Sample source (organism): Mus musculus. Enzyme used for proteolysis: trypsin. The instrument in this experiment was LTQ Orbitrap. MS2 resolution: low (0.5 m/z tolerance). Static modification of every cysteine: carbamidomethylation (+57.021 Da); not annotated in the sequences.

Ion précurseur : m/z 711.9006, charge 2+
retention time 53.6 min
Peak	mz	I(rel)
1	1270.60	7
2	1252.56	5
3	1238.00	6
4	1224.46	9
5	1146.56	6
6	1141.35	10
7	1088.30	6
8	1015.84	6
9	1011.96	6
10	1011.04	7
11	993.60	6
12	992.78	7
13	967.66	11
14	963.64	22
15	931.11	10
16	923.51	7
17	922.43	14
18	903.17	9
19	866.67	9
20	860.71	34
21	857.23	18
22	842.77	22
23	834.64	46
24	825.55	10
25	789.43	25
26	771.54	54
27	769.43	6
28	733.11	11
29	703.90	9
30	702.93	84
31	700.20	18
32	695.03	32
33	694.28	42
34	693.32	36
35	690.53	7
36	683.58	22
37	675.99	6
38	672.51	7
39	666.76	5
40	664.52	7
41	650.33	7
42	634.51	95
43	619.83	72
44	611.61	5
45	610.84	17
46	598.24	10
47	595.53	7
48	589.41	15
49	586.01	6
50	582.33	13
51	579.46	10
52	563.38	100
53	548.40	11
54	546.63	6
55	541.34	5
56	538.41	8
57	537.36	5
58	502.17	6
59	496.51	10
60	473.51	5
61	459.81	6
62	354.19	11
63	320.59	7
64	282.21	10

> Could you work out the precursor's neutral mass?
1421.787 Da, where the mass equals 2 times (m/z − 1.00728).

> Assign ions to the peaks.
282.21 is y2, 563.38 is y5, 589.41 is b5, 619.83 is y11^2, 634.51 is y6, 672.51 is b6-H2O, 690.53 is b6, 702.93 is precursor-H2O^2, 771.54 is b7-H2O, 789.43 is b7, 834.64 is y8, 860.71 is b8, 963.64 is y9, 1270.60 is b12

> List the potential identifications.
ALFQETVAPAIEK[Label:13C(6)]
Confidence: secure